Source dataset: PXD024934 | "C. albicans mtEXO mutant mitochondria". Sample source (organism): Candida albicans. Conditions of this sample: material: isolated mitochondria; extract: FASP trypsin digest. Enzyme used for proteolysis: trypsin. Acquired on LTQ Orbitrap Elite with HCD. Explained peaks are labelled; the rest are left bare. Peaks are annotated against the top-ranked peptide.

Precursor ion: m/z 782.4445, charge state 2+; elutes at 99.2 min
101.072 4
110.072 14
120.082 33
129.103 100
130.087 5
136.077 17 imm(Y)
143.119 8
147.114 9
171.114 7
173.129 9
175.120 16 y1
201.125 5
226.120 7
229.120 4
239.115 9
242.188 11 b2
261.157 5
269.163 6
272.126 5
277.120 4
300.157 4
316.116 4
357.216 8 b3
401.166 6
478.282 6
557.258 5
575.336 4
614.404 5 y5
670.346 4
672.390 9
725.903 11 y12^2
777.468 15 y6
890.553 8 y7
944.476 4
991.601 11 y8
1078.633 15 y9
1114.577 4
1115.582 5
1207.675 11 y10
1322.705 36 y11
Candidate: LKDESTIYNLIVR - near certain, 99%
Modifications: none; Formula: C70H118N18O22; Backbone bonds with an ion: 9 of 12; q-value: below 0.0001; Source protein: Eukaryotic translation initiation factor 3 subunit C (NIP1, Q5AML1); Location: 398-410; Species: Candida albicans; Residues the ladder does not order: N9-V12